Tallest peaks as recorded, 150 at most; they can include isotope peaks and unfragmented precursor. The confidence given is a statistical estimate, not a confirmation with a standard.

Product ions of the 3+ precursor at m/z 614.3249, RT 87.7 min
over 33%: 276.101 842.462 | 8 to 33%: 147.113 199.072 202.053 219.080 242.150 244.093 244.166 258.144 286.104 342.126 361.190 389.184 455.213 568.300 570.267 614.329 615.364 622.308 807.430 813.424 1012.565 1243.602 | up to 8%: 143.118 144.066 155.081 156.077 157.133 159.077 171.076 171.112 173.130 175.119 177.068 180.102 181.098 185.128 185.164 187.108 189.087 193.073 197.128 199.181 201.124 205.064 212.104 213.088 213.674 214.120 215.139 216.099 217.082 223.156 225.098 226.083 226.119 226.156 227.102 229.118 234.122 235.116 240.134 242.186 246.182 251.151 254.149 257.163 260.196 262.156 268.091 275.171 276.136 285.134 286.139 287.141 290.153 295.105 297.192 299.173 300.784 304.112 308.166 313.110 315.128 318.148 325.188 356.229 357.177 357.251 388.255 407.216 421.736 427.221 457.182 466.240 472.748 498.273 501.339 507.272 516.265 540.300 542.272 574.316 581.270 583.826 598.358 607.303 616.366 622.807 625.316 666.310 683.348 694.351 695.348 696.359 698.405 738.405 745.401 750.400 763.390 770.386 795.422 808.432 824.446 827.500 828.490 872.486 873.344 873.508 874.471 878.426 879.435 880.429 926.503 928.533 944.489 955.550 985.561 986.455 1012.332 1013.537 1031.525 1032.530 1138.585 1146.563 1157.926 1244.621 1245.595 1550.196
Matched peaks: 175.119 [y1]; 466.240 [y3]; 581.270 [y4]; 694.351 [y5]; 807.430 [y6]; 944.489 [y7]; 472.748 [y7++]; 1031.525 [y8]; 516.265 [y8++]; 1146.563 [y9]; 1243.602 [y10]; 622.308 [y10++]; 242.186 [b2]; 356.229 [b3]; 598.358 [b5]; 574.316 [b10++]; 622.807 [y10++ M+1]; 695.348 [y5 M+1]; 808.432 [y6 M+1]; 1032.530 [y8 M+1]
Rank 1: LKNEIPN(+0.98)SHILDQYR
P(correct): 0.90
Formula: C81H129N23O26; Error: +2.7 ppm; Intensity explained: 11%; Backbone bonds with an ion: 11 of 14

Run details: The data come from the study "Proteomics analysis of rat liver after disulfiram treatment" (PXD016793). Derived from Rattus norvegicus. Conditions of this sample: strain: Sprague-Dawley; material: liver; treatment: disulfiram; dose: 100 mg/kg body weight; medium: standard diet; time: 12 weeks. For digestion, trypsin was used. MS instrument: Q Exactive | fragmentation: HCD.